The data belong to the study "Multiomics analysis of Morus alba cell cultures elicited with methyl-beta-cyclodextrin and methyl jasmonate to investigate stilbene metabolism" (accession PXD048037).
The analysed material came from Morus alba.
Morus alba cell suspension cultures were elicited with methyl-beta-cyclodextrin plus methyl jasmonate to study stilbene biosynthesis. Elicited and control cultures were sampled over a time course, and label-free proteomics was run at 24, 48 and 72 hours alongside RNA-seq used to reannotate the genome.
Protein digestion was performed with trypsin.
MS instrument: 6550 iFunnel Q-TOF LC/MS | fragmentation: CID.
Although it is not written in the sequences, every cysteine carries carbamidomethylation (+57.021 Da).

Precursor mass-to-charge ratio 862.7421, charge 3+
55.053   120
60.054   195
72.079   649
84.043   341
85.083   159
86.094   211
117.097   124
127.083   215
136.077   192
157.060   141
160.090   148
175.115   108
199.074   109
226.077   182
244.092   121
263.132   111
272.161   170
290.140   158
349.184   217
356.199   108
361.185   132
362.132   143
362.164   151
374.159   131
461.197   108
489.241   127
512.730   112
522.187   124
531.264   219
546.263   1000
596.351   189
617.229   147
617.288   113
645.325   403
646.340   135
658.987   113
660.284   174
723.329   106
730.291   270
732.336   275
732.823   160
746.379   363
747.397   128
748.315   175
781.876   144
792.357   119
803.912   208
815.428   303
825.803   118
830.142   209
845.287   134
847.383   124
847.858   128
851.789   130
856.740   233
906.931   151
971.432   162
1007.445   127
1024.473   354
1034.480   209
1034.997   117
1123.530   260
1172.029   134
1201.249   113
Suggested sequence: ENFEDLPEKFDVVYDTVGQADR - 90%
Elemental formula: C114H168N28O41; Calculated mass: 2585.1922 Da; Intensity explained: 50%; Bonds covered: 10 of 21; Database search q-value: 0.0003; Order not fixed by the main ion series: E1-N2, F3-L6, P7-V12, Y14-D15, D21-R22
Assigned peaks: V immonium 72.079 | E-H2O immonium 84.043 | L/I immonium 86.094 | Y immonium 136.077 | b2 244.092 | y2 290.140 | y3 361.185 | y4 489.241 | y9²⁺ 512.730 | y5 546.263 | b5-H2O 617.229 | internal PEKFD 617.288 | y6 645.325 | b12-H2O²⁺ 723.329 | b6-H2O 730.291 | b12²⁺ 732.336 | y7 746.379 | b6 748.315 | b13²⁺ 781.876 | precursor-H2O³⁺ 856.740 | b16²⁺ 971.432 | y9-NH3 1007.445 | y9 1024.473 | y10 1123.530